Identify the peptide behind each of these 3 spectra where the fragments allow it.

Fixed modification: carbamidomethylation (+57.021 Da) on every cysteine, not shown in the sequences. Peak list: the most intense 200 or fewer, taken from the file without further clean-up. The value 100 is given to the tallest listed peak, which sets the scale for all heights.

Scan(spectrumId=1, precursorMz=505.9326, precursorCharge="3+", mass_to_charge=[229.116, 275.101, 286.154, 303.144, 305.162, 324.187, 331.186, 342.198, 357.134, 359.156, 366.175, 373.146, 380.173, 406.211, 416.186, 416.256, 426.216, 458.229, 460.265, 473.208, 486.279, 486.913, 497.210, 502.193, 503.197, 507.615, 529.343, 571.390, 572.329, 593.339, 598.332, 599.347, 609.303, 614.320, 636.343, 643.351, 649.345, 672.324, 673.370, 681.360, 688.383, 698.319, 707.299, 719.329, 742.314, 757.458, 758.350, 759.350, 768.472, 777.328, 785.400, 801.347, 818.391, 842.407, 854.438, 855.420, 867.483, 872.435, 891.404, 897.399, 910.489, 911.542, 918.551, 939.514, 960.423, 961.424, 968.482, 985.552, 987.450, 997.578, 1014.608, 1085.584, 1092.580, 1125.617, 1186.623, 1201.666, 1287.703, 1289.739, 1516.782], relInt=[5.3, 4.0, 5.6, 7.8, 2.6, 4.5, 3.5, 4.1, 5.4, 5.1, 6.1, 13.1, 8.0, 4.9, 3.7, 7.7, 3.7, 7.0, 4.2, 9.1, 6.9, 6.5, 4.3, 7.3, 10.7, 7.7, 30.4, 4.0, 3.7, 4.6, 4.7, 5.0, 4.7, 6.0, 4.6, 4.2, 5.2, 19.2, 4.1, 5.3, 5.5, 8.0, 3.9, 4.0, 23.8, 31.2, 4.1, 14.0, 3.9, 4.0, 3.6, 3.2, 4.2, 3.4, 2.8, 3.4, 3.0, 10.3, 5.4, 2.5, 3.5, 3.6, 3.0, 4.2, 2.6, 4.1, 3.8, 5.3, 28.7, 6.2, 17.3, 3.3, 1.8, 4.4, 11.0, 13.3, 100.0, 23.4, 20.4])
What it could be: unknown

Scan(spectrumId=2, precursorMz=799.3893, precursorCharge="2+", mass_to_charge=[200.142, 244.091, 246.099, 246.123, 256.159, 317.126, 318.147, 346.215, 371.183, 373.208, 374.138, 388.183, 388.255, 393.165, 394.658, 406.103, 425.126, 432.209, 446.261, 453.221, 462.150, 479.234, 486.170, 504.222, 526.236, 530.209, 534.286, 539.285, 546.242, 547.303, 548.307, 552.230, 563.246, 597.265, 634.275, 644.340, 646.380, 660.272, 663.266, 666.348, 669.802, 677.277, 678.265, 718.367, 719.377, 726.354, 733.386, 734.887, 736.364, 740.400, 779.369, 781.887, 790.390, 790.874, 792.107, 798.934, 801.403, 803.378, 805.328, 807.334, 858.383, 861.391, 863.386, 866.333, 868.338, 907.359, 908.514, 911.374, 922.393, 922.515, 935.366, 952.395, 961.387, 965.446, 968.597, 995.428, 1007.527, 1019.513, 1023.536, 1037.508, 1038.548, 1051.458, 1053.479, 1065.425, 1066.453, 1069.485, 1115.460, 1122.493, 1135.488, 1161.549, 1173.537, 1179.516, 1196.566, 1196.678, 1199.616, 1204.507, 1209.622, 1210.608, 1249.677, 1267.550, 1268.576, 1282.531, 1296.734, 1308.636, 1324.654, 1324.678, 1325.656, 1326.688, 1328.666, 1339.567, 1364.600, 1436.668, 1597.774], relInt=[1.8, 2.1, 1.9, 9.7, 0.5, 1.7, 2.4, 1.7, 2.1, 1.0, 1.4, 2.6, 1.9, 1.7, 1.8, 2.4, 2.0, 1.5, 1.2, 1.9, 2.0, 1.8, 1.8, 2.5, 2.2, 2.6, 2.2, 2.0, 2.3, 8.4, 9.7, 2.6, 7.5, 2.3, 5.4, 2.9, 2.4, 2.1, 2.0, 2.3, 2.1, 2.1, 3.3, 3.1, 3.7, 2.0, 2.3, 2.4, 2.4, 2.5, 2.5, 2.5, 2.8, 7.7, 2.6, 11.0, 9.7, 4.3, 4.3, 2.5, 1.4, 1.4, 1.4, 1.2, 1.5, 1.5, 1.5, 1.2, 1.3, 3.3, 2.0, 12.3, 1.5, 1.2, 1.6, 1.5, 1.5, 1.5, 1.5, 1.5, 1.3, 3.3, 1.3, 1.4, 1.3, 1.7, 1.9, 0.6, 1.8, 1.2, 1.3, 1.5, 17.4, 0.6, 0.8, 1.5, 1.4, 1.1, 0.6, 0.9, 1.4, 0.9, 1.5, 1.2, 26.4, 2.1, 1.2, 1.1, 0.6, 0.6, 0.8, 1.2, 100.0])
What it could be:
#1 CIKCDQFVTDALK	confident
Peak identities:
ion	m/z
prec	1597.774
y11	1324.654
y10	1196.566
b7	952.395
a2	246.123
y5	547.303
prec-17^2+	790.874
b10^2+	634.275
b6	805.328
y12^2+	719.377
b8	1051.458
prec-18^2+	790.390
y6	646.380
b8^2+	526.236
b11^2+	669.802
b5	677.277
b7-17	935.366
b9-17	1135.488
b6-17^2+	394.658
y9-17	1019.513
y10-17	1179.516
y4	446.261
y11 M+1	1325.656
b10	1267.550

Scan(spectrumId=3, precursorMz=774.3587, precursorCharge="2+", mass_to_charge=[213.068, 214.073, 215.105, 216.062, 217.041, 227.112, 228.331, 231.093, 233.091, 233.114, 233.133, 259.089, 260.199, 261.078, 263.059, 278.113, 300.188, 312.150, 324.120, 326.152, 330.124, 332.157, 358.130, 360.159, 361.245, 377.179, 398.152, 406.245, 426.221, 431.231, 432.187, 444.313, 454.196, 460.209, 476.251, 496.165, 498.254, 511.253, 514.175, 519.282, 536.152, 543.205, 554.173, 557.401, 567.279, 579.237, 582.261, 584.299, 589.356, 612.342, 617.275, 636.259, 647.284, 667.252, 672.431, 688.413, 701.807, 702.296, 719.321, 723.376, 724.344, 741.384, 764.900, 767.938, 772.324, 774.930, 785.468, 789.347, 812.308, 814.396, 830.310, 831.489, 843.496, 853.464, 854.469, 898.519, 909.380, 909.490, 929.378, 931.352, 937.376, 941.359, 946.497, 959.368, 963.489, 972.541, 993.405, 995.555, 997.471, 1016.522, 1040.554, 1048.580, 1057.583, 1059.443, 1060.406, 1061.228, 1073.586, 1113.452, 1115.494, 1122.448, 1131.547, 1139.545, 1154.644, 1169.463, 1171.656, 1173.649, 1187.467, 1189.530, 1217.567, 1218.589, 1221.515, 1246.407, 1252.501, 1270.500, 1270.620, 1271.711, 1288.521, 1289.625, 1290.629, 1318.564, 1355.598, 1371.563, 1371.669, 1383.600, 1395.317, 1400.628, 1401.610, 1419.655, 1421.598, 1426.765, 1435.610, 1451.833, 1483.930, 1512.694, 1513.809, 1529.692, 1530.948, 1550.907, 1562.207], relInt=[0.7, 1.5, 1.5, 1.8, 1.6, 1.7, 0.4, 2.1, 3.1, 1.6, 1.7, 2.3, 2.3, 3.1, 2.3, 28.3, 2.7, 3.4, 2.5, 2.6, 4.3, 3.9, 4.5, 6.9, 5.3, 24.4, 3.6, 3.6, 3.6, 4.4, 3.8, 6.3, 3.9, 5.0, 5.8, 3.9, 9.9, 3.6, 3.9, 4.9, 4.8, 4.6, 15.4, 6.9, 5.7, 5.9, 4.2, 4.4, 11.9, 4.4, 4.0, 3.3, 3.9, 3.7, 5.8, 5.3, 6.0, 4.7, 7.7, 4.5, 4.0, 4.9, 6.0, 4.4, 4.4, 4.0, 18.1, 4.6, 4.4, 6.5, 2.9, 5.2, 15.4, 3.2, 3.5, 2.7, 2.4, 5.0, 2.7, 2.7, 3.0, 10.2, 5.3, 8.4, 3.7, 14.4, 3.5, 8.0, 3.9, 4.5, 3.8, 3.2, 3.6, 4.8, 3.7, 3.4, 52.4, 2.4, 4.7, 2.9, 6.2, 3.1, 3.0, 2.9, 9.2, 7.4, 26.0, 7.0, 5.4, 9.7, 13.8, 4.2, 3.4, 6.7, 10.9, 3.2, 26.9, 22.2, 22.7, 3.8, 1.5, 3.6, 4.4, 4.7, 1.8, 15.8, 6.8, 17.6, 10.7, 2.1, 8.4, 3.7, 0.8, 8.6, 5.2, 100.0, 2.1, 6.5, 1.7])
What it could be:
#1 EEASDYLELDTIK, carrying a sodium ion in place of a proton (+21.982 Da) at an undetermined site	fairly confident
Peak identities:
ion	m/z
b11	1288.521
b10	1187.467
y11 M+1	1290.629
y11	1289.625
b5	554.173
y5	589.356
b8-18	941.359
y10	1218.589
b8	959.368
b12	1401.610
b11-18	1270.500
y9	1131.547
y3	361.245
y7	831.489
internal-YLEL	519.282
b5-18	536.152
b12-18	1383.600
internal-D(+21.98)YLE	543.205
b7-18	812.308
b3	330.124
b10-18	1169.463
b7	830.310
b2	259.089
y2	260.199

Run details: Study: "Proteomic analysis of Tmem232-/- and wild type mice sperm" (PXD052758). The sample was obtained from Mus musculus. The protease here was trypsin. MS used: timsTOF Pro. Note that fragments of known charge are reported as if singly charged.